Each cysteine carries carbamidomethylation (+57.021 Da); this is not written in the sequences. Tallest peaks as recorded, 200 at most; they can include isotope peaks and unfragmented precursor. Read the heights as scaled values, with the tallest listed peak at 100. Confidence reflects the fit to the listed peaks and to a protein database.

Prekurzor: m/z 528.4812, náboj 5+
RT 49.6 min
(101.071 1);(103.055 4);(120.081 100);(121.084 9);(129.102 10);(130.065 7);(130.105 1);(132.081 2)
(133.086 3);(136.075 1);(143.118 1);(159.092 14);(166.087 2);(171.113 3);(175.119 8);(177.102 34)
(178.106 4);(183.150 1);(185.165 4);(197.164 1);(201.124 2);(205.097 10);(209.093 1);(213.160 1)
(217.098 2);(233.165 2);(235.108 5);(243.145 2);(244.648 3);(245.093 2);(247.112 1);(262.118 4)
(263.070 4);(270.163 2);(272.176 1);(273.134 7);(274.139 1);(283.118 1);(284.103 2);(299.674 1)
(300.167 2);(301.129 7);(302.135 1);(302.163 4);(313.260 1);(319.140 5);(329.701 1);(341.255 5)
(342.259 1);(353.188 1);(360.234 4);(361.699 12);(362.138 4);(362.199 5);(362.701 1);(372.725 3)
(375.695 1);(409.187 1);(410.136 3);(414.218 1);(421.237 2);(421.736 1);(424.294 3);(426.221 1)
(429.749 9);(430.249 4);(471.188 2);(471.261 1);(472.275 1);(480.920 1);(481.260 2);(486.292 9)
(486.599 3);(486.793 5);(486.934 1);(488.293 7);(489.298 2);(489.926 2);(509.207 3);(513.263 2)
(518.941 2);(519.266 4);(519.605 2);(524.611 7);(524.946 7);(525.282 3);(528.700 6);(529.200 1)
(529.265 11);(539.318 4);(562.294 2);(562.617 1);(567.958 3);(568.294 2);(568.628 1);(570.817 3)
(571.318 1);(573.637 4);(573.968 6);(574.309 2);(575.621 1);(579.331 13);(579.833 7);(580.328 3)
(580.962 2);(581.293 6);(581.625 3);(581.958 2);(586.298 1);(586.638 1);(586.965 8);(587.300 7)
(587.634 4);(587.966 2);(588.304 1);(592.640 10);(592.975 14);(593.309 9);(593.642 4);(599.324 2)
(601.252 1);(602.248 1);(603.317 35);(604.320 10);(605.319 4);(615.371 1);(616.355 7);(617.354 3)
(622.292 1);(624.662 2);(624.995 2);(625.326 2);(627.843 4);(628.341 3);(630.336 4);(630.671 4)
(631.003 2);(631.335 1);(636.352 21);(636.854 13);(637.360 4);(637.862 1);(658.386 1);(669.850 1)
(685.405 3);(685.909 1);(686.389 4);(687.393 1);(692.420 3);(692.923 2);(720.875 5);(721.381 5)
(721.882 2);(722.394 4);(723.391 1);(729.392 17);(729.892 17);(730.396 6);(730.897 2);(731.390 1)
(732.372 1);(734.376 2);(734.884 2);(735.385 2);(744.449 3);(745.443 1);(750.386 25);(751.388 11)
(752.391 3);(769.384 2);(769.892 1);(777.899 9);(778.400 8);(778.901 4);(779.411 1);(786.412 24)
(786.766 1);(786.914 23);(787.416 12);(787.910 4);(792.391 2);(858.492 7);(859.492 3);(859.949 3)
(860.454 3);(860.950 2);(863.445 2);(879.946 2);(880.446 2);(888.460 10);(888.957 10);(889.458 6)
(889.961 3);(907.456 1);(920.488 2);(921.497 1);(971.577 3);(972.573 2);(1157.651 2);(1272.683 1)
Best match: KIVM(+15.99)DFLGFNWNWINKQQGKR
Match confidence: 99%
Mods: oxidation on M4
Molecular formula: C122H184N34O30S
Monoisotopic mass: 2637.3638 Da
Precursor error: +2.2 ppm
Matched intensity: 79%
From protein: Hypoxia-inducible factor 1-alpha inhibitor (HIF1AN, Q9NWT6)
Order not shown by the fragments: K1-V3, G19-K20
Peak annotations: 101.07 (imm. Q); 120.08 (imm. F); 121.08 (imm. F isotope); 143.12 (internal LG-CO); 159.09 (imm. W); 171.11 (internal LG); 175.12 (y(1)); 177.10 (internal GF-CO); 178.11 (internal GF-CO isotope); 185.17 (internal IV-CO); 205.10 (internal GF); 213.16 (internal IV); 243.15 (internal NK); 244.65 (b(4) 2+); 247.11 (internal VM(+15.99)); 262.12 (internal FN); 263.07 (internal M(+15.99)D); 273.13 (internal NW-CO); 274.14 (internal NW-CO isotope); 300.17 (y(5)-NH3 2+); 301.13 (internal NW); 302.14 (internal NW isotope); 302.16 (b(5) 2+); 313.26 (a(3)); 319.14 (internal GFN); 341.26 (b(3)); 342.26 (b(3) isotope); 360.23 (y(3)); 362.14 (internal VM(+15.99)D); 372.73 (y(6) 2+); 375.70 (b(6) 2+); 410.14 (internal M(+15.99)DF); 421.24 (y(7)-NH3 2+); 421.74 (y(7)-NH3 2+ isotope); 424.29 (b(4)-CH4SO); 429.75 (y(7) 2+); 430.25 (y(7) 2+ isotope); 471.26 (b(4)-NH3); 486.29 (y(8) 2+); 486.60 (y(11) 3+); 486.79 (y(8) 2+ isotope); 486.93 (y(11) 3+ isotope); 488.29 (b(4)); 489.30 (b(4) isotope); 509.21 (internal VM(+15.99)DF); 524.61 (y(12) 3+); 524.95 (y(12) 3+ isotope); 525.28 (y(12) 3+ 2nd isotope); 539.32 (b(5)-CH4SO); 570.82 (y(9)-NH3 2+); 571.32 (y(9)-NH3 2+ isotope); 573.64 (y(13) 3+); 573.97 (y(13) 3+ isotope); 579.33 (y(9) 2+); 579.83 (y(9) 2+ isotope); 586.30 (b(5)-NH3); 592.64 (y(14) 3+); 592.98 (y(14) 3+ isotope); 593.31 (y(14) 3+ 2nd isotope); 593.64 (y(14) 3+ 3rd isotope); 599.32 (y(5)-NH3); 601.25 (internal NWNW); 603.32 (b(5)); 604.32 (b(5) isotope); 605.32 (b(5) 2nd isotope); 616.36 (y(5)); 617.35 (y(5) isotope); 627.84 (y(10)-NH3 2+); 628.34 (y(10)-NH3 2+ isotope); 630.34 (y(15) 3+); 630.67 (y(15) 3+ isotope); 631.00 (y(15) 3+ 2nd isotope); 631.34 (y(15) 3+ 3rd isotope); 636.35 (y(10) 2+); 636.85 (y(10) 2+ isotope); 637.36 (y(10) 2+ 2nd isotope); 637.86 (y(10) 2+ 3rd isotope); 686.39 (b(6)-CH4SO); 687.39 (b(6)-CH4SO isotope); 720.88 (y(11)-NH3 2+); 721.38 (y(11)-NH3 2+ isotope); 721.88 (y(11)-NH3 2+ 2nd isotope); 722.39 (a(6)); 723.39 (a(6) isotope); 729.39 (y(11) 2+); 729.89 (y(11) 2+ isotope); 730.40 (y(11) 2+ 2nd isotope); 730.90 (y(11) 2+ 3rd isotope); 732.37 (b(6)-H2O); 744.45 (y(6)); 750.39 (b(6)); 751.39 (b(6) isotope); 752.39 (b(6) 2nd isotope); 777.90 (y(12)-NH3 2+); 778.40 (y(12)-NH3 2+ isotope); 778.90 (y(12)-NH3 2+ 2nd isotope); 786.41 (y(12) 2+); 786.91 (y(12) 2+ isotope); 787.42 (y(12) 2+ 2nd isotope); 858.49 (y(7)); 859.49 (y(7) isotope); 859.95 (y(13) 2+); 860.45 (y(13) 2+ isotope); 860.95 (y(13) 2+ 2nd isotope); 879.95 (y(14)-NH3 2+); 880.45 (y(14)-NH3 2+ isotope); 888.46 (y(14) 2+); 888.96 (y(14) 2+ isotope); 889.46 (y(14) 2+ 2nd isotope); 889.96 (y(14) 2+ 3rd isotope); 920.49 (b(8)); 921.50 (b(8) isotope); 971.58 (y(8)); 972.57 (y(8) isotope); 1157.65 (y(9))

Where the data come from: The origin of the sample is Homo sapiens. Experimental condition: strain: HEK293T; medium: DMEM with 10% fetal calf serum and 2 mM glutamine; method: Q Exactive, HCD, label-free. Proteins were proteolysed with trypsin. Precursor fragmentation: HCD.